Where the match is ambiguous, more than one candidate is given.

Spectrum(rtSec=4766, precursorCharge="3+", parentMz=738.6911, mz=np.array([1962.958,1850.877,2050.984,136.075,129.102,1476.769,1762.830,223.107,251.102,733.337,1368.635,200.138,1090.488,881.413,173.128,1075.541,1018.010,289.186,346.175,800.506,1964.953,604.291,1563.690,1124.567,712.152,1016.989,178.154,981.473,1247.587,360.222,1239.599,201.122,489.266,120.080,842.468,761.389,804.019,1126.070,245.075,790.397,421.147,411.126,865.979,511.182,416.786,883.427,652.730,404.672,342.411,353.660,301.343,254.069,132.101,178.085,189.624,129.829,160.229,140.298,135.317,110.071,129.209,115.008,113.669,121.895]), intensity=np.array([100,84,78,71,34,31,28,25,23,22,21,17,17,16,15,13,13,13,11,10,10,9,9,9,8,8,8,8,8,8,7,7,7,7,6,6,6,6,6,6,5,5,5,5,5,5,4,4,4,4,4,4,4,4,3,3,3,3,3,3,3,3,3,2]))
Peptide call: YSISQERFLDELEDEAKAA
P(correct): 0.99
Next best: none close
PTMs: none
Theoretical neutral mass: 2213.0488 Da
Intensity explained: 53%
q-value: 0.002
Protein: Cytochrome c oxidase assembly factor 3 homolog, mitochondrial (COA3, Q9Y2R0)
Residues: 77-95
Neutral mass: 2213.051 Da
Residues the ladder does not order: S4-L9, K17-A19
Fragment ions: immonium F (120.080), immonium Y (136.075), SI-28 internal (173.128), AK internal (200.138), SI internal (201.122), a2 (223.107), DE internal (245.075), b2 (251.102), y3 (289.186), b3-18 (346.175), y4 (360.222), y5 (489.266), y6 (604.291), y7 (733.337), y18-18(2+) (1016.989), y10 (1090.488), b9 (1124.567), b10 (1239.599), b11 (1368.635), y16 (1850.877), y18 (2050.984)

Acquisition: Sample details: organism: Homo sapiens infected with Mycobacterium bovis BCG; strain: THP-1; material: macrophage-like cells (PMA-differentiated); treatment: infection with BCG-GFP; extract: HLA class I-bound peptides (W6/32 immunoprecipitation); fraction: pooled even HPLC fractions. These peptides were analyzed without prior protease digestion. The mass spectrometer was Orbitrap Fusion Lumos.